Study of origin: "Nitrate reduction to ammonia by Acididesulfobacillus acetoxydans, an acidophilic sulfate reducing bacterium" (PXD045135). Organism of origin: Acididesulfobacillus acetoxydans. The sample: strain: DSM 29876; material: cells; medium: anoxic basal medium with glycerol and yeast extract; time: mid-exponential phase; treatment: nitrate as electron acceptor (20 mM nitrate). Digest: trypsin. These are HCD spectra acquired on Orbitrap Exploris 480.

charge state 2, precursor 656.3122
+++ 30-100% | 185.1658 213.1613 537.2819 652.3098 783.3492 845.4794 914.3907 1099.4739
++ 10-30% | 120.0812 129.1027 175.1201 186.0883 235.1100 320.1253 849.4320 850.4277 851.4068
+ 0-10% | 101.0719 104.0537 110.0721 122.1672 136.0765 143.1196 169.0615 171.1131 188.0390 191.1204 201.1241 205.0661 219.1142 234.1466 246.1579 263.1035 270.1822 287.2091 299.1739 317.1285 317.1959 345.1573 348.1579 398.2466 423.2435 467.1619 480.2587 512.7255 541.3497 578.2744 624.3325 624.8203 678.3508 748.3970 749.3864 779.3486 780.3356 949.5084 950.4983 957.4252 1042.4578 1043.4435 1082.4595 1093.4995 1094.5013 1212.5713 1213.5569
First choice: VIGQMMDGYAAR
Match confidence: very likely
PTMs: none
Molecular formula: C55H90N16O17S2
Bonds covered: 11 of 11
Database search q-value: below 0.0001
Observed mass: 1310.610 Da
Marked peaks: y1+ (175.1201), y2+ (246.1579), y3+ (317.1959), y4+ (480.2587), y5+ (537.2819), y6+ (652.3098), y7+ (783.3492), y8+ (914.3907), y9+ (1042.4578), y10+ (1099.4739), y11+ (1212.5713), b2+ (213.1613), b3+ (270.1822), b4+ (398.2466), y9-H2O++ (512.7255), a2+ (185.1658), int. IG-CO (143.1196), int. IG (171.1131), int. GQ (186.0883), int. YA (235.1100), int. IGQ (299.1739), int. GQM (317.1285), int. MDGY (467.1619), imm. Q (101.0719), imm. M (104.0537), imm. Y (136.0765)